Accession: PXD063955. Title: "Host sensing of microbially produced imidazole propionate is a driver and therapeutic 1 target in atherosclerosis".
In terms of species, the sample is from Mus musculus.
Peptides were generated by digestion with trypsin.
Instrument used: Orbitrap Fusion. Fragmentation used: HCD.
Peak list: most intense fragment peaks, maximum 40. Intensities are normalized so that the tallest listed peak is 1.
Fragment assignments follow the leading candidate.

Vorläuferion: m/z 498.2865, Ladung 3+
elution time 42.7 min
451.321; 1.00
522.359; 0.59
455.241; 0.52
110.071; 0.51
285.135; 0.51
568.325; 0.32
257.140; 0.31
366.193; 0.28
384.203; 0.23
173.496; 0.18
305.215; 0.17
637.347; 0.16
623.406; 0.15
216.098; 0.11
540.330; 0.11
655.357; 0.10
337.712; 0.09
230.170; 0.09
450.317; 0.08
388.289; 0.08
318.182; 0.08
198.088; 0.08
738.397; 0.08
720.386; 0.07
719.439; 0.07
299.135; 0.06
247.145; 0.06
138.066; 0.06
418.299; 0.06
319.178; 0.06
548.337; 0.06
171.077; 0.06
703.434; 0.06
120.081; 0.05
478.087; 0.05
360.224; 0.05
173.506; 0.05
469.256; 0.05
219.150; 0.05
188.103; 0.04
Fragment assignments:
110.071  immonium H
120.081  immonium F
188.103  internal TN-CO
198.088  internal TN-H2O
216.098  internal TN
219.150  internal FV-CO
247.145  internal FV
257.140  a2
285.135  b2
305.215  tag ion
318.182  internal FVA
319.178  b6-H2O++
360.224  y4-H2O++
366.193  b3-H2O
384.203  b3
451.321  y1
455.241  b4
522.359  y2
540.330  a5
568.325  b5
623.406  y3
637.347  b6-H2O
655.357  b6
719.439  y4-H2O
738.397  b7-H2O
Sequences that fit: {"HFVALSTNTAK[TMTpro]": "99%"}
Mods: a TMTpro tag on K11
Elemental formula: C61[13C]7H110N16[15N]2O19
Matched intensity: 84%
Bond coverage: 8 of 10
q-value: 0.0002
Measured neutral mass: 1491.838 Da
Stretches of unproven order: H1-F2, T7-N8